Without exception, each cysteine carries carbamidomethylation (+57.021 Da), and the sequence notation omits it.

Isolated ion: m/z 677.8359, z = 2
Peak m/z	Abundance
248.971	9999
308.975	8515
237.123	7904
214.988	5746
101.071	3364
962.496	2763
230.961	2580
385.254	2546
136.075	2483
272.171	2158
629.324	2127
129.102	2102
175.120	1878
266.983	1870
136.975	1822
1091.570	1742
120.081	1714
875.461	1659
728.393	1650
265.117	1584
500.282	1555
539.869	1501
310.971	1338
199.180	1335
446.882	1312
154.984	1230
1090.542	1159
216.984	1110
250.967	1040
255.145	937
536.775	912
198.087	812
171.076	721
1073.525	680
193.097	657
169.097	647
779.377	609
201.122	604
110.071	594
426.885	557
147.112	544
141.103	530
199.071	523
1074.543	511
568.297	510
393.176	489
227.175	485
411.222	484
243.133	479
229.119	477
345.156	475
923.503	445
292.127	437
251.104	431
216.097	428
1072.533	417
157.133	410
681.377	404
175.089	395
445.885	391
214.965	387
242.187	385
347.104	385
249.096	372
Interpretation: TYQSFVEDIPR
Probability: 0.99
Next best: none
Modifications: none; Formula: C61H91N15O20; Precursor error: +0.6 ppm; Bonds covered: 9 of 10; Protein match: Uncharacterized protein (H312_02172, A0A059EZH6); Protein positions: 19-29; Organism: Anncaliia algerae; Precursor neutral mass: 1353.657 Da; Order not shown by the fragments: T1-Y2
Peak assignments: imm(Q) = 101.071; imm(F) = 120.081; imm(Y) = 136.075; y1+ = 175.120; a2+ = 237.123; y2-NH3+ = 255.145; b2+ = 265.117; y2+ = 272.171; y3+ = 385.254; b3+ = 393.176; y4+ = 500.282; y9-H2O++ = 536.775; y5+ = 629.324; y6+ = 728.393; y7+ = 875.461; y8+ = 962.496; y9-H2O+ = 1072.533; y9-NH3+ = 1073.525; y9+ = 1090.542

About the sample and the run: The sample was prepared from Anncaliia algerae. The study sought new polar tube proteins of the microsporidian Anncaliia algerae. Polar tubes were purified from germinated spores, and their proteins were extracted in three ways (total extract, SDS extract, and sequential SDS then DTT extract) and identified by LC-MS/MS. The sample: material: purified polar tubes from germinated spores; extract: total extract: 2.5% SDS with 100 mM DTT. Enzyme: trypsin. Spectra from Q Exactive HF, fragmentation method HCD.